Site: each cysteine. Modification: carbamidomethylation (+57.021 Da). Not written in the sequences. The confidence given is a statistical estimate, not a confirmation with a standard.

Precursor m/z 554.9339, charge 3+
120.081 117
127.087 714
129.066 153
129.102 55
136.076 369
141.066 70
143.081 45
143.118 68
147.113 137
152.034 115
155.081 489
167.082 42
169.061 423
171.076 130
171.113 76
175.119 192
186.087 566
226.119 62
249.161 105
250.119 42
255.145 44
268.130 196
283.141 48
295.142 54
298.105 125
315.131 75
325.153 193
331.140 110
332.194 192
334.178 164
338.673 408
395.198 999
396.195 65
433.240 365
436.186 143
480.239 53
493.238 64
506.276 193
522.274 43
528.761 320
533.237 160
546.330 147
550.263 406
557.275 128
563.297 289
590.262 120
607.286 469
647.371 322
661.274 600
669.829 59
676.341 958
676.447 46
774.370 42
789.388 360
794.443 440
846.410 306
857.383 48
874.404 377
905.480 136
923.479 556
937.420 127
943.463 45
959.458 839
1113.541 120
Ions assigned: [(175.119, "y1 +R"), (506.276, "y4 +PSF"), (563.297, "y5 +G"), (676.341, "y6 +P[+15.9949]"), (338.673, "y6 2+"), (789.388, "y7 +P[+15.9949]"), (395.198, "y7 2+"), (846.410, "y8 +G"), (959.458, "y9 +P[+15.9949]"), (480.239, "y9 2+"), (528.761, "y10 2+ +P"), (1113.541, "y11 +G"), (557.275, "y11 2+"), (669.829, "y13 2+ +PQ"), (155.081, "b2 +GP"), (268.130, "b3 +P[+15.9949]"), (325.153, "b4 +G"), (550.263, "b6 +PQ"), (607.286, "b7 +G"), (874.404, "b10 +PP[+15.9949]G"), (250.119, "b3-H2O"), (533.237, "b6-NH3"), (590.262, "b7-NH3"), (857.383, "b10-NH3"), (127.087, "a2"), (143.081, "internal P[+15.9949]G-CO"), (171.076, "internal P[+15.9949]G"), (186.087, "internal QG"), (226.119, "internal PQ"), (283.141, "internal GPQ"), (493.238, "internal PP[+15.9949]GPQ"), (120.081, "imm. F")]
Proposed peptide: GPP[+15.9949]GPQGPP[+15.9949]GP[+15.9949]P[+15.9949]GPSFR, 65%; GP[+15.9949]PGPQGPP[+15.9949]GP[+15.9949]P[+15.9949]GPSFR, 5%
Neutral mass: 1661.780 Da

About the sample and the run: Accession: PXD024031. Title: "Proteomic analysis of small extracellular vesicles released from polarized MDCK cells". This one is from Canis lupus familiaris. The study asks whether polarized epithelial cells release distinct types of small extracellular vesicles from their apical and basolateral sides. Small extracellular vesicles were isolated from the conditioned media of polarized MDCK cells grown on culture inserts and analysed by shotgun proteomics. Sample details: strain: MDCK; material: small extracellular vesicles (100,000 g pellet) from conditioned medium; medium: culture medium without fetal bovine serum. Peptides were produced with trypsin as the protease. Spectra from Q Exactive.